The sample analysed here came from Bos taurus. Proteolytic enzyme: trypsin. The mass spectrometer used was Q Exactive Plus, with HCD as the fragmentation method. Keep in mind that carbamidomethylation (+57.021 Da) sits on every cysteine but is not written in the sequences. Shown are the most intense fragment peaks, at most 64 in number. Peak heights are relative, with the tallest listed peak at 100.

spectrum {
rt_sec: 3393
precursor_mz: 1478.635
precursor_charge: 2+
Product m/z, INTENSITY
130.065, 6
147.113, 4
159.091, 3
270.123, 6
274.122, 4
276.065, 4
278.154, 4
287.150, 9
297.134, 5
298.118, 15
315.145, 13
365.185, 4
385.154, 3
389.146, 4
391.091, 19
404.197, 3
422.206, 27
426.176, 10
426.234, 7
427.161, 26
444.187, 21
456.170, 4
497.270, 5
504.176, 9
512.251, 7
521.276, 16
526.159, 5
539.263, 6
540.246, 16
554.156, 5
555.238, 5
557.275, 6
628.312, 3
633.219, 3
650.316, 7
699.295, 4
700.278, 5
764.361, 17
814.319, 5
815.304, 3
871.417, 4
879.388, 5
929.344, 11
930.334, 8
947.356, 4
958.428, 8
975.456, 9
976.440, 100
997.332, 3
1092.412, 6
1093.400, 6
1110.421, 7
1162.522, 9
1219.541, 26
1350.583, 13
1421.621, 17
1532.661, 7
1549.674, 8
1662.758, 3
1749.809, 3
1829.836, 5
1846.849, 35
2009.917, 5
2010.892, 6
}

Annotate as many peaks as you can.
976.44 y9, 1846.85 y17, 422.21 y4, 1219.54 y11, 427.16 b3-NH3, 444.19 b3, 391.09 internal CDD, 764.36 y7, 1421.62 y13, 540.25 b4-NH3, 521.28 y5, 298.12 b2-NH3, 1350.58 y12, 315.15 b2, 929.34 b7-H2O, 426.18 b3-H2O, 504.18 internal ICDD, 1162.52 y10, 287.15 a2, 958.43 y9-H2O, 930.33 b7-NH3, 1549.67 y14, 426.23 internal PSLQ, 1532.66 y14-NH3, 650.32 y6, 1110.42 b8, 1092.41 b8-H2O, 557.28 b4, 1093.40 b8-NH3, 539.26 b4-H2O, 554.16 internal CDDY, 700.28 b5-NH3, 297.13 b2-H2O, 879.39 y8, 2009.92 y18, 814.32 b6-H2O, 555.24 internal PN(+0.98)NEV, 1829.84 y17-NH3, 497.27 internal PSLQA, 365.19 y3, 276.07 internal CD, 947.36 b7, 147.11 y1, 278.15 y2, 456.17 internal PN(+0.98)NE, 274.12 internal IC, 389.15 internal ICD, 699.30 b5-H2O, 628.31 internal PSLQAM, 1662.76 y15, 159.09 imm. W, 1749.81 y16, 404.20 y4-H2O, 815.30 b6-NH3

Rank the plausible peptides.
QWEICDDYPSLQAMGWPN(+0.98)NEVGSMK - 98%